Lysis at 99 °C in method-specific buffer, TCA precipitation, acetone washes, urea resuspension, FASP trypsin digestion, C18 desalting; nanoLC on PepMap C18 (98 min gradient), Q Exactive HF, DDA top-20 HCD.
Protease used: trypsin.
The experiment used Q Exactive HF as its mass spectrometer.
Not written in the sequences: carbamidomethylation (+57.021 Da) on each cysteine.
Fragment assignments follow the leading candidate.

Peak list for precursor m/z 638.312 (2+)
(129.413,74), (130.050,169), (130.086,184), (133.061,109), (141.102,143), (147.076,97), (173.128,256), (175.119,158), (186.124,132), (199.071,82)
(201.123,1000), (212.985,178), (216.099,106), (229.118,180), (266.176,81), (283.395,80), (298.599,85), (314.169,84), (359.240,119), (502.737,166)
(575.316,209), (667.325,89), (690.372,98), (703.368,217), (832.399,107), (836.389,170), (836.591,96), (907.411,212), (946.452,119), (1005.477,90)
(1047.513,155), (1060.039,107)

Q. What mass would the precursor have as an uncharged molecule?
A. 1274.609 Da, where the mass equals 2 times (m/z − 1.00728).

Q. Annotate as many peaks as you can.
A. {"175.119": "y1", "359.240": "y3", "575.316": "y5", "703.368": "y6", "832.399": "y7", "946.452": "y8", "1047.513": "y9", "229.118": "b2", "201.123": "a2", "216.099": "internal-TN"}

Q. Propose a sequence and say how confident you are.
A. DLTNEQTDAIR
Estimated probability: 99%
Next best: nothing close

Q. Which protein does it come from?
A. Small ribosomal subunit protein uS13 (rpsM, P59754, Enterococcus faecalis), residues 47 to 57.